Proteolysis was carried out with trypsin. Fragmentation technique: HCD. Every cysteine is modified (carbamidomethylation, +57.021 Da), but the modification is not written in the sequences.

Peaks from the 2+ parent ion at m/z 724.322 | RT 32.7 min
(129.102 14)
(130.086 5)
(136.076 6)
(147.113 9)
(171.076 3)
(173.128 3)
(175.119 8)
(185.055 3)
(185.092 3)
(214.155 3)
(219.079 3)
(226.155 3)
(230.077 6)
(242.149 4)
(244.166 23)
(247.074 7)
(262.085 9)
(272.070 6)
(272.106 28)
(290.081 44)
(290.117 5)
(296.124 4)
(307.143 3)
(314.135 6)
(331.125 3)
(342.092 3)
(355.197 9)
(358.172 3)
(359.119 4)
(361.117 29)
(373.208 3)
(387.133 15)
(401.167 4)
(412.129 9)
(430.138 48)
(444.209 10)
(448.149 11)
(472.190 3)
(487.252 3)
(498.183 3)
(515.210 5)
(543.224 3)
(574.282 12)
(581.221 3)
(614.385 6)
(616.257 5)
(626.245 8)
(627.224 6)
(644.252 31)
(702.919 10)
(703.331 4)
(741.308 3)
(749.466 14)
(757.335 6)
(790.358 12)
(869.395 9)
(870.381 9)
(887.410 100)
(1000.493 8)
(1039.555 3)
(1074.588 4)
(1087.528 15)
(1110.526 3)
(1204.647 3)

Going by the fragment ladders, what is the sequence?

For precursor m/z 724.322 and charge 2+: neutral mass 1446.629 Da.

y ions in order from the C-terminus, measured from water plus a proton (19.018):
y1 147.113: +128.095 = K
y2 244.166: +97.053 = P
y3 373.208: +129.042 = E
y4 487.252: +114.044 = N
y5 574.282: +87.030 = S
y6 703.331: +129.049 = E
y7 790.358: +87.027 = S
y8 887.410: +97.052 = P
y9 1000.493: +113.083 = L/I
y10 1087.528: +87.035 = S
Step from the last y ion to MH+: 360.11 = residues not identified by this step

b series, read from the N-terminus, beginning at a proton (1.007):
b2 290.081: +289.074 = possibly C(+57.02) + E
b3 361.117: +71.036 = A
b4 448.149: +87.032 = S

That gives <gap 289.074>ASLPSESNEPK; these steps do not settle the rest. L stands for leucine or isoleucine, which have the same mass.

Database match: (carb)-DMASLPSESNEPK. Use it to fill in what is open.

(carb)-DM weighs 289.073, for the gap of 289.074.
The peptide's calculated mass is 1446.630 Da.

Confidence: 99%
Identified fragments: 147.113 (y1 +K); 244.166 (y2 +P); 373.208 (y3 +E); 487.252 (y4 +N); 574.282 (y5 +S); 703.331 (y6 +E); 790.358 (y7 +S); 887.410 (y8 +P); 444.209 (y8 2+); 1000.493 (y9 +L); 1087.528 (y10 +S); 290.081 (b2 +(carb)-DM); 361.117 (b3 +A); 448.149 (b4 +S); 129.102 (y1-H2O); 130.086 (y1-NH3); 226.155 (y2-H2O); 355.197 (y3-H2O); 869.395 (y8-H2O); 870.381 (y8-NH3); 272.070 (b2-H2O); 430.138 (b4-H2O); 543.224 (b5-H2O); 262.085 (a2); 185.092 (PS internal); 272.106 (MAS-H2O internal); 290.117 (MAS internal); 296.124 (PSE-H2O internal); 314.135 (PSE internal); 331.125 (ESN internal); 401.167 (PSES internal); 515.210 (PSESN internal); 644.252 (PSESNE internal)